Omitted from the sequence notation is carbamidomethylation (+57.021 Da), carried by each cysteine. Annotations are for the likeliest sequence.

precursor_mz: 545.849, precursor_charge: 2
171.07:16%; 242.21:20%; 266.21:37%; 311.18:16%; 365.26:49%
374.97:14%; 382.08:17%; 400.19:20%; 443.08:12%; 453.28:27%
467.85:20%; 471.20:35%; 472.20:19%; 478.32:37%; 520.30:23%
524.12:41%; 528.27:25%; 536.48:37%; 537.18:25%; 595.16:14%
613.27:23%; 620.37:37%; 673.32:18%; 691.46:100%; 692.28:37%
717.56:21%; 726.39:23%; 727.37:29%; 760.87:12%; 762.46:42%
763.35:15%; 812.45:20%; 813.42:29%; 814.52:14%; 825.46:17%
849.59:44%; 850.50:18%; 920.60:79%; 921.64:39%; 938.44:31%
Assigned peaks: b(2) = 171.07 | b(3) = 242.21 | y(2) = 266.21 | b(4)-H2O = 311.18 | y(3) = 365.26 | y(8)++ or b(5)-H2O = 382.08 | b(5) = 400.19 | b(6)-H2O = 453.28 | b(6) = 471.20 | y(4) = 478.32 | p-H2O++ = 536.48 | b(8) = 613.27 | y(6) = 620.37 | y(7) = 691.46 | y(7) 13C = 692.28 | b(9) = 726.39 | y(8) = 762.46 | y(8) 13C = 763.35 | b(10) = 825.46 | y(9) = 849.59 | y(9) 13C = 850.50 | y(10) = 920.60 | y(10) 13C = 921.64 | b(11) = 938.44
Putative peptide: AVASAAAALVLK[Label:13C(6)] (firm, 99%)
Mods: a heavy SILAC label on K12; Elemental formula: C43[13C]6H89N13O14; Matched intensity: 71%; Backbone bonds with an ion: 9 of 11; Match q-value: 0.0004; Organism: Mus musculus; Precursor neutral mass: 1089.683 Da

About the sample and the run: The specimen is from Mus musculus. Digestion of the proteins employed trypsin. Fragmentation method: CID. Fragments were measured at unit resolution, so match them within 0.5 m/z.